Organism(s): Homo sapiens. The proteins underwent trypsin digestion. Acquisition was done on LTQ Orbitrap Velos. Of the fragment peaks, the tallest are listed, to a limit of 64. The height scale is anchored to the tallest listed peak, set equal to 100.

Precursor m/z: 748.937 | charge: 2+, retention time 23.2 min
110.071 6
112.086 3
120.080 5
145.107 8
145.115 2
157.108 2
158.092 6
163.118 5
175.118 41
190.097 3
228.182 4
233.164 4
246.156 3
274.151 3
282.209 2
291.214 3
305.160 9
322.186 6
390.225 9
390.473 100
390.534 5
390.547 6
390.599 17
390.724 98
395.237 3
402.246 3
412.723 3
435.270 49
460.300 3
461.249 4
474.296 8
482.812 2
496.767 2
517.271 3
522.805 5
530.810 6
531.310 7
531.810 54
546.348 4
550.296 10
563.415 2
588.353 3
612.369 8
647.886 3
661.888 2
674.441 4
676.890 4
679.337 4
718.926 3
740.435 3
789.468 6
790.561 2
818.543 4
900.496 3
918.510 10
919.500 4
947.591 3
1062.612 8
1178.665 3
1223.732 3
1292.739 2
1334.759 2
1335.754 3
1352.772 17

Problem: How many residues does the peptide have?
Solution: 8 residues in total.

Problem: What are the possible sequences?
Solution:
- [+144.1021]-EK[+144.1021]K[+144.1021]EDIFR - 0.99

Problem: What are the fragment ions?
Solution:
175.12: y(1) +R
322.19: y(2) +F
435.27: y(3) +I
550.30: y(4) +D
679.34: y(5) +E
1223.73: y(7) +K[+144.1021]K[+144.1021]
612.37: y(7)^2+
274.15: b(1) +[+144.1021]-E
546.35: b(2) +K[+144.1021]
818.54: b(3) +K[+144.1021]
947.59: b(4) +E
474.30: b(4)^2+
1062.61: b(5) +D
531.81: b(5)^2+
588.35: b(6)^2+ +I
661.89: b(7)^2+ +F
157.11: y(1)-18
158.09: y(1)-17
305.16: y(2)-17
522.81: b(5)-18^2+
246.16: a(1)
740.44: prec-17^2+
517.27: internal K[+144.1021]ED
674.44: internal K[+144.1021]K[+144.1021]E
789.47: internal K[+144.1021]K[+144.1021]ED
112.09: immonium R-17
120.08: immonium F

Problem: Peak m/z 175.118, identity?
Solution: m/z 175.118 is y(1): the last residue (R), charge 1+.

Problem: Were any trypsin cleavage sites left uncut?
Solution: Count: 2. Location: after K2 and K3.

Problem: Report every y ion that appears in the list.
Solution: y1, y2, y3, y4, y5 and y7.

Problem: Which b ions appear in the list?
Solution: b1, b2, b3, b4, b5, b6 and b7.